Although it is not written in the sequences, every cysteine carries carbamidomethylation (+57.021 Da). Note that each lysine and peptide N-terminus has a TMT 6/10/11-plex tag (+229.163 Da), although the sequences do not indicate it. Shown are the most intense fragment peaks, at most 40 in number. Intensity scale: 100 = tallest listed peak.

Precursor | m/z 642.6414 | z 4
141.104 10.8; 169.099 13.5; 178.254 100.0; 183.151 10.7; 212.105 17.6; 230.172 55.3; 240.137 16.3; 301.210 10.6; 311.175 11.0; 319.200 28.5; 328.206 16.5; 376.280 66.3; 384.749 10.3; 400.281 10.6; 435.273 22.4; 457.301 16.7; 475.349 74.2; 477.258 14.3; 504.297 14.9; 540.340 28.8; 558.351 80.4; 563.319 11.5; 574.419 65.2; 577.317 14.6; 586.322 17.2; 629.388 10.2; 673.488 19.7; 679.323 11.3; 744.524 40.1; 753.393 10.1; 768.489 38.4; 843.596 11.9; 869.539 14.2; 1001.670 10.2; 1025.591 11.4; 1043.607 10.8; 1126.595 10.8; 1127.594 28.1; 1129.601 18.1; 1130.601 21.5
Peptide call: AVGTPLTSSVANPAAASVAVVVK
Chance of being right: 99%
Modifications: only the fixed ones; Molecular formula: C109[13C]8H201N27[15N]2O34; Theoretical neutral mass: 2566.5100 Da; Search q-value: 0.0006; From protein: Putative cell wall binding repeat 2-containing protein (Dhaf_4483, B8FWI6); Location: 997-1019; Protein's organism: Desulfitobacterium hafniense; Observed mass: 2566.536 Da; Residues the ladder does not order: P5-L6, V10-A15, A16-S17
Fragment ions: 558.351 b4; 475.349 y2; 376.280 y1; 574.419 y3; 230.172 whole tag; 744.524 y5; 768.489 b6; 540.340 b4-H2O; 673.488 y4; 212.105 internal NP; 457.301 b3; 240.137 internal PAA; 869.539 b7; 169.099 internal PA; 843.596 y6; 1025.591 b9-H2O; 311.175 internal PAAA; 1043.607 b9; 141.104 internal PA-CO; 400.281 b2; 301.210 b1; 1001.670 y8

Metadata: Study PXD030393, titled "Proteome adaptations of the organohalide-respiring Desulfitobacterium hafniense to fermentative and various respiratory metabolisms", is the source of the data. The biological source of the sample is Desulfitobacterium hafniense DCB-2. The sample: strain: DCB-2; material: cells; extract: OFF-Gel peptide fraction; fraction: 12. The peptides come from proteins digested with trypsin. Tandem mass spectra were obtained on Orbitrap Fusion Lumos by means of HCD fragmentation.